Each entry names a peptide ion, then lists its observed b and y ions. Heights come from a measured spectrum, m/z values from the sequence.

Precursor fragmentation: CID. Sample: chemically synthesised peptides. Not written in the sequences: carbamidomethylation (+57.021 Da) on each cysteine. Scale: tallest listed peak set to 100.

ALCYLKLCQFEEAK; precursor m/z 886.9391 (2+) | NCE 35
345.159	14	b3
347.193	7	y3
456.200	1	y7 2+
476.235	10	y4
508.222	17	b4
576.790	12	y9 2+
621.307	24	b5
623.304	11	y5
633.332	8	y10 2+
714.863	11	y11 2+
749.401	10	b6
751.362	11	y6
778.368	5	b12 2+
794.879	60	y12 2+
813.886	4	b13 2+
851.421	14	y13 2+
862.486	41	b7
911.393	60	y7
1022.516	13	b8
1024.477	100	y8
1150.575	13	b9
1152.572	69	y9
1265.656	30	y10
1297.643	12	b10
1426.686	13	b11
1428.719	22	y11
1555.728	18	b12
1588.750	2	y12
1626.766	10	b13
1701.834	1	y13

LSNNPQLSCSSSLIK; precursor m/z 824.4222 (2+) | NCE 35
260.197	5	y2
315.166	2	b3
373.281	4	y3
429.209	20	b4
441.223	1	y8 2+
460.313	6	y4
526.262	4	b5
547.345	6	y5
610.321	20	y11 2+
634.377	11	y6
654.321	11	b6
667.343	8	y12 2+
724.364	21	y13 2+
767.405	35	b7
794.408	47	y7
854.437	4	b8
881.440	100	y8
994.524	31	y9
1014.467	4	b9
1101.499	6	b10
1122.582	10	y10
1188.531	5	b11
1219.635	95	y11
1275.563	4	b12
1333.678	10	y12
1388.647	3	b13
1447.721	1	y13
1501.732	11	b14
1534.753	1	y14

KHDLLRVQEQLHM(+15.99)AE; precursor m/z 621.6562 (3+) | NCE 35
191.098	1	b3 2+
219.098	2	y2
252.100	1	y4 2+
266.161	2	b2
304.182	1	b5 2+
366.133	6	y3
381.188	2	b3
382.232	1	b6 2+
431.767	1	b7 2+
437.192	1	y7 2+
494.272	4	b4
495.796	1	b8 2+
503.192	4	y4
550.756	1	y9 2+
560.317	3	b9 2+
607.356	2	b5
616.276	1	y5
628.806	1	y10 2+
680.888	7	b11 2+
685.348	10	y11 2+
741.890	14	y12 2+
744.334	2	y6
749.418	19	b12 2+
763.457	1	b6
799.404	43	y13 2+
822.936	4	b13 2+
858.454	4	b14 2+
862.526	1	b7
867.933	100	y14 2+
873.377	5	y7
990.584	1	b8
1001.436	1	y8
1100.504	1	y9
1119.627	1	b9
1247.686	1	b10
1256.605	1	y10
1360.770	1	b11
1369.689	1	y11
1482.773	1	y12

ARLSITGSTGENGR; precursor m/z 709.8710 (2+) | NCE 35
228.146	12	b2
232.140	5	y2
341.230	18	b3
346.183	59	y3
350.211	5	b7 2+
389.178	6	y8 2+
428.262	11	b4
444.251	5	b9 2+
475.226	10	y4
496.244	10	y10 2+
532.247	17	y5
537.283	15	b11 2+
541.346	18	b5
594.304	9	b12 2+
596.302	14	y12 2+
622.815	4	b13 2+
633.295	28	y6
642.393	24	b6
674.352	29	y13 2+
699.415	16	b7
720.327	12	y7
777.349	68	y8
786.447	16	b8
878.396	100	y9
887.495	13	b9
944.516	16	b10
991.480	31	y10
1073.559	84	b11
1078.512	62	y11
1187.601	15	b12
1191.596	67	y12
1244.623	23	b13

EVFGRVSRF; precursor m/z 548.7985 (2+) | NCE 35
166.086	2	y1
229.118	5	b2
295.158	1	b5 2+
322.187	3	y2
332.698	2	y5 2+
344.692	2	b6 2+
361.209	9	y6 2+
376.187	1	b3
388.208	1	b7 2+
409.219	11	y3
433.208	2	b4
434.743	10	y7 2+
466.259	100	b8 2+
484.277	74	y8 2+
508.288	21	y4
589.309	5	b5
664.389	1	y5
688.378	3	b6
721.410	2	y6
775.410	5	b7
868.479	2	y7
931.511	1	b8
967.547	1	y8

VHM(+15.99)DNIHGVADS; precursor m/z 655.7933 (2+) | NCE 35
221.077	1	y2
237.135	17	b2
292.114	2	y3
293.135	1	y6 2+
349.677	1	y7 2+
384.170	4	b3
391.182	1	y4
406.698	1	y8 2+
432.195	5	b7 2+
448.204	5	y5
460.706	23	b8 2+
464.212	2	y9 2+
499.197	5	b4
510.240	47	b9 2+
537.730	1	y10 2+
545.759	44	b10 2+
585.263	18	y6
603.272	100	b11 2+
606.259	38	y11 2+
613.240	2	b5
698.347	3	y7
726.324	14	b6
812.390	6	y8
863.383	24	b7
920.404	3	b8
927.417	11	y9
1019.473	9	b9
1074.452	42	y10
1090.510	1	b10
1205.537	1	b11
1211.511	1	y11

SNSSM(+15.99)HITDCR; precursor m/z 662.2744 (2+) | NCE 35
202.082	1	b2
335.150	100	y2
376.146	1	b4
450.177	7	y3
518.221	5	y8 2+
523.182	1	b5
551.224	29	y4
561.737	21	y9 2+
618.758	4	y10 2+
773.325	17	b7
801.367	15	y6
874.372	2	b8
948.403	1	y7
989.399	86	b9
1035.435	1	y8

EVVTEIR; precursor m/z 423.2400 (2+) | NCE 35
175.119	19	y1
229.118	9	b2
259.650	2	y4 2+
288.203	47	y2
309.184	39	y5 2+
328.187	3	b3
358.719	1	y6 2+
417.246	37	y3
429.234	1	b4
518.293	100	y4
558.277	1	b5
617.362	29	y5
671.361	1	b6
716.430	1	y6